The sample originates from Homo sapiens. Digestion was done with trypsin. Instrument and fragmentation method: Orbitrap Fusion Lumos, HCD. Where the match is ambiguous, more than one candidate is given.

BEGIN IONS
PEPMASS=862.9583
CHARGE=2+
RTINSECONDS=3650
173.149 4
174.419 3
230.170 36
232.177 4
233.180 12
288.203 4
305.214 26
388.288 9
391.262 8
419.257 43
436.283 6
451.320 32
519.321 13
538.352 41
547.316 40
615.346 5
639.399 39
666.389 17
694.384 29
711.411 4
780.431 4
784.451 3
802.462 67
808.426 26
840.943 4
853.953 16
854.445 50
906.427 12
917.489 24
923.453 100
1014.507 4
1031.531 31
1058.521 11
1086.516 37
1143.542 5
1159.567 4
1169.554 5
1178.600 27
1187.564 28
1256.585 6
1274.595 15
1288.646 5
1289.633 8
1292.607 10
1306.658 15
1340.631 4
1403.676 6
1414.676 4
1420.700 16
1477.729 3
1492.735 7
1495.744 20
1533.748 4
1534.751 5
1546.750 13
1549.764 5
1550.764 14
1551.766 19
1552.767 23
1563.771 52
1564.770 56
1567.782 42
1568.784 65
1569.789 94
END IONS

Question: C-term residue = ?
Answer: The residue is lysine (K).

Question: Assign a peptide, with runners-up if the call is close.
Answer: (+304.21)-NQFNDYTSK(+304.21) [almost certain, 99%]

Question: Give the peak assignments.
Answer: y1 = 451.320, y2 = 538.352, y3 = 639.399, y4 = 802.462, y5 = 917.489, y6 = 1031.531, y7 = 1178.600, y8 = 1306.658, b1 = 419.257, b2 = 547.316, b3 = 694.384, b4 = 808.426, b5 = 923.453, b6 = 1086.516, b7 = 1187.564, b8 = 1274.595, y4-H2O = 784.451, y6-NH3 = 1014.507, y8-H2O = 1288.646, y8-NH3 = 1289.633, b5-NH3 = 906.427, b7-H2O = 1169.554, b8-H2O = 1256.585, a1 = 391.262, a2 = 519.321, a3 = 666.389, a4 = 780.431, a6 = 1058.521, a7 = 1159.567, precursor-H2O++ = 853.953, precursor-NH3++ = 854.445, whole tag = 305.214

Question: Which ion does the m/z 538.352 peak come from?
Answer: Ion y2 is the peak at m/z 538.352: the last 2 residues (SK), charge 1+.

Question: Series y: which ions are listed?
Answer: y1, y2, y3, y4, y5, y6, y7 and y8.

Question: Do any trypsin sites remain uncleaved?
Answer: Count: 0.